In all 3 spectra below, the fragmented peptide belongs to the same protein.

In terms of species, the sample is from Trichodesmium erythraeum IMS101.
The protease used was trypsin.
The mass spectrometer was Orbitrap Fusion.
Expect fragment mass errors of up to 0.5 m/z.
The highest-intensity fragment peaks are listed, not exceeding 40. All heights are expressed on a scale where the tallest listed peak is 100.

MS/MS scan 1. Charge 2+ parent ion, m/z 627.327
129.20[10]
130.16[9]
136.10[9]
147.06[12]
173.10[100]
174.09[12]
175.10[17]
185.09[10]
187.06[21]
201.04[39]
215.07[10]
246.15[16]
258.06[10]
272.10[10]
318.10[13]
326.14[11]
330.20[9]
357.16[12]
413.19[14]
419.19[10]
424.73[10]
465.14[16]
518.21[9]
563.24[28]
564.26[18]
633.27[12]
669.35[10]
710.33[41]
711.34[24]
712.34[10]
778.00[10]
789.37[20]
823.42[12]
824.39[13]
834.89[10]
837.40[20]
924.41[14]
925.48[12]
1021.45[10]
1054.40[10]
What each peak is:
147.06,y1 +K
246.15,y2 +V
563.24,y5 +GME
710.33,y6 +F
823.42,y7 +I
924.41,y8 +T
201.04,b2 +SL
330.20,b3 +E
357.16,y3-H2O
413.19,b4-H2O
173.10,a2
711.34,y6 isotope
Matches:
#1 SLETIFGMEVK: 99%

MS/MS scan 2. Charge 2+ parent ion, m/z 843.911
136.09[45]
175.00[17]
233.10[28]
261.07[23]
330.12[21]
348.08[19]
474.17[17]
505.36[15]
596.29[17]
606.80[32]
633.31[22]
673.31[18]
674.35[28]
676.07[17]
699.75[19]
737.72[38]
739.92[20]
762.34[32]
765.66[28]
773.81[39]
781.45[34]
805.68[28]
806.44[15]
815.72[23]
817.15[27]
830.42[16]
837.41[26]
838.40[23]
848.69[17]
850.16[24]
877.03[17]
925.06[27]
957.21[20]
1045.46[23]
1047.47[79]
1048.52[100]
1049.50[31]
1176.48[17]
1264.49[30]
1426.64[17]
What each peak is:
175.00,y1 +R
474.17,y4 +NNA
674.35,y6 +LS
837.41,y7 +Y
1047.47,y9 +PL
1176.48,y10 +E
1426.64,y12 +YS
762.34,y13++ +P
261.07,b2 +YP
233.10,a2
Matches:
#1 YPYSEPLYLSNNAR: 98%

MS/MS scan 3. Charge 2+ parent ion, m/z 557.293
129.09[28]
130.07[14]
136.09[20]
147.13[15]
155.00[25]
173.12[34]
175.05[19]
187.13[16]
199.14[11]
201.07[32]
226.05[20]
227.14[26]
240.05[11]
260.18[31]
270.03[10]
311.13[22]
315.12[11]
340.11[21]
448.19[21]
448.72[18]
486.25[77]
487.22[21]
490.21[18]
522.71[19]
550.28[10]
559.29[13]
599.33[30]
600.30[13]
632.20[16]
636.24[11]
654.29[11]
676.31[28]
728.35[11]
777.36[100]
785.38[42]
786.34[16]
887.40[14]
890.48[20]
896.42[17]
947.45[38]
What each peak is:
147.13,y1 +K
260.18,y2 +L
486.25,y4 +PE
599.33,y5 +L
728.35,y6 +E
785.38,y7 +G
201.07,b2 +AE
129.09,y1-H2O
896.42,y8-NH3
311.13,b3-H2O
173.12,a2
487.22,y4 isotope
600.30,y5 isotope
786.34,y7 isotope
Matches:
#1 AEQGELPELK: 99%

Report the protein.
UPF0182 protein Tery_4385 (Tery_4385, Q10WK0).

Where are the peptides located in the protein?
YPYSEPLYLSNNAR (576-589), AEQGELPELK (818-827), SLETIFGMEVK (846-856).

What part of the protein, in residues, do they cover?
The peptides cover 35 of the 919 residues, i.e. 4%.